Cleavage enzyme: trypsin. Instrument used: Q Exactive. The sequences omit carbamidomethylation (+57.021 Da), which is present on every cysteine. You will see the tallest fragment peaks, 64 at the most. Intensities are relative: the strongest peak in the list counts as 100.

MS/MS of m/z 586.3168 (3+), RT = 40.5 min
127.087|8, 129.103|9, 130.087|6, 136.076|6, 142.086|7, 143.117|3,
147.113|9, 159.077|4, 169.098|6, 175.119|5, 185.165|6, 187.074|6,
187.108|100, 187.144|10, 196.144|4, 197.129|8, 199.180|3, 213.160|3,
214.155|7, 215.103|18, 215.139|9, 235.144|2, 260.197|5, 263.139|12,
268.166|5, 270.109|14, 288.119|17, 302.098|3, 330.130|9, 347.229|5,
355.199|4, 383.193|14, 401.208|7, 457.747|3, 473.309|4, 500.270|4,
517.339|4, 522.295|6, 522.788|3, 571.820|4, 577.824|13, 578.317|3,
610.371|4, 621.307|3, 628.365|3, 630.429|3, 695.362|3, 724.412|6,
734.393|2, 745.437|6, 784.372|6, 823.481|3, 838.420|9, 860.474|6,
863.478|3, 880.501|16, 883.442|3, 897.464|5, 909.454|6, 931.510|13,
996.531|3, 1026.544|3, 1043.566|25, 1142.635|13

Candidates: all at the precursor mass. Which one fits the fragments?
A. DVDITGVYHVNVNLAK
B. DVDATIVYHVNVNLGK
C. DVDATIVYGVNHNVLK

C

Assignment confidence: very high
Matched peaks:
129.10	y1-H2O
130.09	y1-NH3
136.08	Imm-Y
147.11	y1
185.17	internal IV-CO
187.11	a2
187.14	internal TI-CO
197.13	internal TI-H2O
213.16	internal IV
215.10	b2
215.14	internal TI
235.14	internal VY-CO
260.20	y2
263.14	internal VY
270.11	internal DAT-H2O
288.12	internal DAT
330.13	b3
473.31	y4
571.82	y10 2+
610.37	y5
628.37	y11 2+
724.41	y6
823.48	y7
863.48	y8-NH3
880.50	y8
1026.54	y9-NH3
1043.57	y9
1142.64	y10
Likely interfering peptide: QIADDLGISIK, 2+, precursor 586.83. Ions: y3 347.23, y5 517.34, y8 860.47, y9 931.51